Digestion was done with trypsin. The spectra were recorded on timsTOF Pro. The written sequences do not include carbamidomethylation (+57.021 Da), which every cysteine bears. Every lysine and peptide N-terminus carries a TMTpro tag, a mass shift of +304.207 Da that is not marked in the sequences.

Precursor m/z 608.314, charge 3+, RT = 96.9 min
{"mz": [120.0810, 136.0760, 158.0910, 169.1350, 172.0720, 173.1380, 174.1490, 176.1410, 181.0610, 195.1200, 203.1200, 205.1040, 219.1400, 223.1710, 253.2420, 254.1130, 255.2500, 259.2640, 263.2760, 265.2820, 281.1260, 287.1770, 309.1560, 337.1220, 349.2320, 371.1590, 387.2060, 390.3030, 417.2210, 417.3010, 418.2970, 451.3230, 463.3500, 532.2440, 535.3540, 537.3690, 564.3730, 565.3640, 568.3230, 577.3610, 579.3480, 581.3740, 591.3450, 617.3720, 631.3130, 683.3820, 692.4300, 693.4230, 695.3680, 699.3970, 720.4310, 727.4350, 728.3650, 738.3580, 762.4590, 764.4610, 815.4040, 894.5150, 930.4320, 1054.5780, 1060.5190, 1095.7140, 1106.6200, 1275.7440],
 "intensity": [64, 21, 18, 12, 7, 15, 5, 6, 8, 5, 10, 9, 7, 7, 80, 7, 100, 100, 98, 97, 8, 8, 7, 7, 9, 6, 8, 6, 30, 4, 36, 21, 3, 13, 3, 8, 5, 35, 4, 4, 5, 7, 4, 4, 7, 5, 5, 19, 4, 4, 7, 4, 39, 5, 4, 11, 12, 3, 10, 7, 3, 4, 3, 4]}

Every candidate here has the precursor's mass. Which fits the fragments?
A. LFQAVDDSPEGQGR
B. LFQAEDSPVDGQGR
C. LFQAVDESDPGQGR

Best fit: B
Matched b and y ion counts: 5 for A, 10 for B and 5 for C.

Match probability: 0.99
Annotation: 417.2210: y4, 532.2440: y5, 631.3130: y6, 728.3650: y7, 815.4040: y8, 930.4320: y9, 418.2970: b1, 565.3640: b2, 693.4230: b3, 764.4610: b4, 158.0910: y1-NH3, 390.3030: a1, 537.3690: a2, 120.0810: immonium F